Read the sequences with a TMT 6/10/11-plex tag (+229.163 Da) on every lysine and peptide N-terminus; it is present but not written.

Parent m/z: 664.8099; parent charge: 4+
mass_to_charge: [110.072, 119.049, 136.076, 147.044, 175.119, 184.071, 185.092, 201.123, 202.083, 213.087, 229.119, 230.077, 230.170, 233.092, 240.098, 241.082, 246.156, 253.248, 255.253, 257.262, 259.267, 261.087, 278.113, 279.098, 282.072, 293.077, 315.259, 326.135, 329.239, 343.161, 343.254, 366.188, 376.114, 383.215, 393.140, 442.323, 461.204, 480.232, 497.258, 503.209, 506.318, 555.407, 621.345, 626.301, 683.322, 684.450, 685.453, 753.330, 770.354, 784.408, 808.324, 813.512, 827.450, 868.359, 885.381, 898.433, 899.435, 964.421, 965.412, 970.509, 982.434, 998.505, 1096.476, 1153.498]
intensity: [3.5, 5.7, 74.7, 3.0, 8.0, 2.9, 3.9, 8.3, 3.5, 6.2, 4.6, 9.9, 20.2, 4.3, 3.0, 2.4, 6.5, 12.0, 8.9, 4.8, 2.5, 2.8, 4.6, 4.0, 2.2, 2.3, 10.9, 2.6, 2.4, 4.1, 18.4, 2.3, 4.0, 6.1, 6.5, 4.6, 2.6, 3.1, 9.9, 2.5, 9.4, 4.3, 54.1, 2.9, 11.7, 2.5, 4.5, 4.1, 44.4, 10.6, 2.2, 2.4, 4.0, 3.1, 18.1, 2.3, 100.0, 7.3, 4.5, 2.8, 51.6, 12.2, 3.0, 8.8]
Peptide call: IYDYDVYNDLGNPDSGENHAR, almost certain, 99%
PTMs: only the fixed ones; Chemical formula: C112[13C]4H167N30[15N]O41; Calculated monoisotopic mass: 2655.2040 Da; Intensity explained: 86%; Bonds covered: 18 of 20; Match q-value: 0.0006; Order not shown by the fragments: Y7-N8, D9-L10
Fragment ions:
| m/z | ion |
|---|---|
| 110.072 | Imm-H |
| 136.076 | Imm-Y |
| 175.119 | y1+ |
| 185.092 | internal PD-CO |
| 201.123 | internal DL-CO |
| 202.083 | internal ND-CO |
| 213.087 | internal PD |
| 229.119 | internal DL |
| 230.077 | internal ND |
| 230.170 | intact tag |
| 246.156 | y2+ |
| 278.113 | internal YN |
| 279.098 | internal YD |
| 315.259 | a1+ |
| 343.161 | internal NDL |
| 343.254 | b1+ |
| 366.188 | y3-NH3+ |
| 383.215 | y3+ |
| 393.140 | internal YND |
| 461.204 | y13+++ |
| 480.232 | y4-NH3+ |
| 497.258 | y4+ |
| 506.318 | b2+ |
| 621.345 | b3+ |
| 626.301 | y5+ |
| 683.322 | y6+ |
| 753.330 | y7-NH3+ |
| 770.354 | y7+ |
| 784.408 | b4+ |
| 868.359 | y8-NH3+ |
| 885.381 | y8+ |
| 899.435 | b5+ |
| 964.421 | y9-H2O+ |
| 965.412 | y9-NH3+ |
| 970.509 | a6+ |
| 982.434 | y9+ |
| 998.505 | b6+ |
| 1096.476 | y10+ |
| 1153.498 | y11+ |

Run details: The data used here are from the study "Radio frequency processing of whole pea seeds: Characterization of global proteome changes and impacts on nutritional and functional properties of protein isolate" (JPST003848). The sample under study is from Lathyrus oleraceus subsp. oleraceus. Conditions of this sample: material: seed protein isolate. Digestion was done with trypsin. Spectra from Q Exactive.